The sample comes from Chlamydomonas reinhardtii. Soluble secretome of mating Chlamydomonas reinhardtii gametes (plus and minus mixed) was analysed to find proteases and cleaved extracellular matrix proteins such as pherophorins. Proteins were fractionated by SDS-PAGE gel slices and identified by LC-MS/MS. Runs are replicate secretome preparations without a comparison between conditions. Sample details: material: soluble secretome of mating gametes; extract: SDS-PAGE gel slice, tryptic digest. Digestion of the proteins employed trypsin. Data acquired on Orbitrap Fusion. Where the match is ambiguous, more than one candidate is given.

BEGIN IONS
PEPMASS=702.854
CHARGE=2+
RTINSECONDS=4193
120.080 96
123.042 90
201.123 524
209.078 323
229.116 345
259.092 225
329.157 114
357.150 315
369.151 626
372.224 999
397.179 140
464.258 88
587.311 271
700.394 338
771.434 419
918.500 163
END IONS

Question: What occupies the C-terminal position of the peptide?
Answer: Lysine, written K.

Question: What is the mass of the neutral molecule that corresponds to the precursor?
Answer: The value is 1403.693 Da, the product of (m/z − 1.00728) and 2.

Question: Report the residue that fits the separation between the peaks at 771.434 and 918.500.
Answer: Taking the difference yields 147.066, in agreement with phenylalanine (F), residue mass 147.068.

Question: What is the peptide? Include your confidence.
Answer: VEEEFALSQPGAK [0.99]

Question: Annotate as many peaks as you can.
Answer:
mz,ion
120.08,imm F
201.12,a2
229.12,b2
259.09,EE internal
372.22,y4
587.31,y6
700.39,y7
771.43,y8
918.50,y9